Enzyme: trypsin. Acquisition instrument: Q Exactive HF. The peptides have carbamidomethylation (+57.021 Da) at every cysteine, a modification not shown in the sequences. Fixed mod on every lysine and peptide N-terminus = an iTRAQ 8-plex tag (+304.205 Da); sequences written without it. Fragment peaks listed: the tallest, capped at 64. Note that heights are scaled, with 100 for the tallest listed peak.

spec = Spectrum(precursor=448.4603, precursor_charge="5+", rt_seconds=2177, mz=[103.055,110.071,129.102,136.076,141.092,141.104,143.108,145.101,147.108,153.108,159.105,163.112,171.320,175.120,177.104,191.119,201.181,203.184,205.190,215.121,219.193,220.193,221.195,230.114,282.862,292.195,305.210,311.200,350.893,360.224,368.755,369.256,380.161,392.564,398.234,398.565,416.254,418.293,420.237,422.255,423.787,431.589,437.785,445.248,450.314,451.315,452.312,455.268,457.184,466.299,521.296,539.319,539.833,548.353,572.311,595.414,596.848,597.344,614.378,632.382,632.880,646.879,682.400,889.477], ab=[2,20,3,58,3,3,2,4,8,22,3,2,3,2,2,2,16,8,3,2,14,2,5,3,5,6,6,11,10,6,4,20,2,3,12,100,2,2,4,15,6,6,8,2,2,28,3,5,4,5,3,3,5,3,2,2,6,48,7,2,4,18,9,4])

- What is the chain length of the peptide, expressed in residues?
  Residues: 11.

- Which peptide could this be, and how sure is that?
  KHGFDVAFNYK
Conf.: near certain, 99%

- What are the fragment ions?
  H immonium	110.071
Y immonium	136.076
b2 3+	292.195
whole tag	305.210
b3 3+	311.200
b4 3+	360.224
b1 2+	369.256
b5 3+	398.565
b6 3+	431.589
b2 2+	437.785
y1	451.315
b7 3+	455.268
internal HGFD	457.184
b3 2+	466.299
b4 2+	539.833
b5 2+	597.344
y2	614.378
b6 2+	646.879
b7 2+	682.400

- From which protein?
  Prostaglandin reductase 1 (PTGR1, A0A452G837), residues 183 to 193 (other genes whose proteins hold it: 1).